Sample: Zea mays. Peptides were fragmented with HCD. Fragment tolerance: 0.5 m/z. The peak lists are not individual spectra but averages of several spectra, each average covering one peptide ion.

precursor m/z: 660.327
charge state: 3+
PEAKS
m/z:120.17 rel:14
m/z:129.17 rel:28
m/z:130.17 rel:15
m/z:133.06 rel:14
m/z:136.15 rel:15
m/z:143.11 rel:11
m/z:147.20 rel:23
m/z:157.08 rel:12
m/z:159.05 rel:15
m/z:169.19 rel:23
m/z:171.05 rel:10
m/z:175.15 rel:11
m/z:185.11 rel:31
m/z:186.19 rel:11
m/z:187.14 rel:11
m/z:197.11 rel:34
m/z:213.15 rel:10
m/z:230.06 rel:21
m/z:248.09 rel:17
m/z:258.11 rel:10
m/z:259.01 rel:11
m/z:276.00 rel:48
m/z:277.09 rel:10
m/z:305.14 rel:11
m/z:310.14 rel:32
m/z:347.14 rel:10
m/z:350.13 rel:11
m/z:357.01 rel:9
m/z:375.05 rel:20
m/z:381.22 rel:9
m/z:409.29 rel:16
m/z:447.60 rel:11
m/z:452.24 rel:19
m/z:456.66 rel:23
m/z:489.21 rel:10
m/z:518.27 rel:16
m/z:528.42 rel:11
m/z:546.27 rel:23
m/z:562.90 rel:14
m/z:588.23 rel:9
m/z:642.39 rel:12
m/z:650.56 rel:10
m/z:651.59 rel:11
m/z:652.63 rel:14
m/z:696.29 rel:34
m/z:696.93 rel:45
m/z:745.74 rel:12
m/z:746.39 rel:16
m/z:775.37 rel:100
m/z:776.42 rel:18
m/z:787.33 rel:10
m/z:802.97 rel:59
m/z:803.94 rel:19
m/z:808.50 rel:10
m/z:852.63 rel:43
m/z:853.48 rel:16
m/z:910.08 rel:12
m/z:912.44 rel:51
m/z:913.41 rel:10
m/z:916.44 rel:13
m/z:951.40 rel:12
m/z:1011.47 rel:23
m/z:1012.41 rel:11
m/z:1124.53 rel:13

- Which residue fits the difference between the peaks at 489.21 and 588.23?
  Taking the difference yields 99.02, in agreement with valine (V), residue mass 99.07.

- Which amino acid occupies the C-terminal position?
  K = lysine.

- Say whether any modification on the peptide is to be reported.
  Yes - carbamidomethylation on C1.

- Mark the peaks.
  147.20 = y1 | 248.09 = y2 | 305.14 = y3 | 452.24 = y4 | 696.29 = y13^2+ | 745.74 = y14^2+ | 802.97 = y15^2+ | 852.63 = y16^2+ | 910.08 = y17^2+ | 276.00 = b2 | 375.05 = b3 | 489.21 = b4 | 588.23 = b5 | 912.44 = b8-H2O | 133.06 = a1 | 347.14 = a3 | 120.17 = imm(F)

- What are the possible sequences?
  C[+57.0215]DVNVSVRPVGQSEFGTK
Est. probability: 99%